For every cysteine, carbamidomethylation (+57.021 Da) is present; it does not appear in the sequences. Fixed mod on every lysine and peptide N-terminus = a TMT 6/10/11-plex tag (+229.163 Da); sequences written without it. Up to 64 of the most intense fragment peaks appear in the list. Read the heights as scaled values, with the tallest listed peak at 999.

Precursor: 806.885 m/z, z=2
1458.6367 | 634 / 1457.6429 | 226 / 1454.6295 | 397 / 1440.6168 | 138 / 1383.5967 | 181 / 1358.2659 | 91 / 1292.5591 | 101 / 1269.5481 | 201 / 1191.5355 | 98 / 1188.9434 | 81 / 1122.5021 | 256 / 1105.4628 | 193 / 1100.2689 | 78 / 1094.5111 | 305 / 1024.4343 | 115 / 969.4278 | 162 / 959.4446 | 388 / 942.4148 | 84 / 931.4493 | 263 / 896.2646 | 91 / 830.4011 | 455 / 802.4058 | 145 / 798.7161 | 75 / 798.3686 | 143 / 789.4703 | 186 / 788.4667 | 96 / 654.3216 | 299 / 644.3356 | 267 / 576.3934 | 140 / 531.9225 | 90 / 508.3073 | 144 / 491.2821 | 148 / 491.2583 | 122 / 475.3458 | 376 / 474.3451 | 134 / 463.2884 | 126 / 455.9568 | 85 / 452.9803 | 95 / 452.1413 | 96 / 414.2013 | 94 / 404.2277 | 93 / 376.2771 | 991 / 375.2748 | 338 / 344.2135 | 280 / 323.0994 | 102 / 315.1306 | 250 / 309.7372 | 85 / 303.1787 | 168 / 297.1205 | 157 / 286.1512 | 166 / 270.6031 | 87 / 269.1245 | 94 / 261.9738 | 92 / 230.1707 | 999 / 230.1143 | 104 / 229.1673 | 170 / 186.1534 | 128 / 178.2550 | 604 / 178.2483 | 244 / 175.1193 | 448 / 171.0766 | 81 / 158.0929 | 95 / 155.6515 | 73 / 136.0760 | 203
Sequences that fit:
* NFH(+15.99)GEEYSTQR, 90%
Monoisotopic mass: 1611.7480 Da
Explained intensity: 44%
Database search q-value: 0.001
Protein: Beta-lactamase domain protein (Dhaf_1187, B8G130)
Observed mass: 1611.755 Da
Order not fixed by the main ion series: G4-E5
Annotated peaks:
y1 175.1193
y2 303.1787
y3 404.2277
y4 491.2583
y5 654.3216
y8 969.4278
y10 1269.5481
b1 344.2135
b2 491.2821
b3 644.3356
b5 830.4011
b6 959.4446
b7 1122.5021
y1-NH3 158.0929
y2-NH3 286.1512
b6-NH3 942.4148
b8-H2O 1191.5355
a2 463.2884
a5 802.4058
a6 931.4493
a7 1094.5111
precursor-NH3^2 798.3686
immonium Y 136.0760
whole tag 230.1707

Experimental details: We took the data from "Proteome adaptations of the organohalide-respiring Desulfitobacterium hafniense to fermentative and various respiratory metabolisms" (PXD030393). In terms of species, the sample is from Desulfitobacterium hafniense DCB-2. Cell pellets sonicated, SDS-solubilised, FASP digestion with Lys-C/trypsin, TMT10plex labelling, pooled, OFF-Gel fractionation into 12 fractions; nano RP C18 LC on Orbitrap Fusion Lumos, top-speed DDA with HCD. enzyme=trypsin. These are HCD spectra acquired on Orbitrap Fusion Lumos.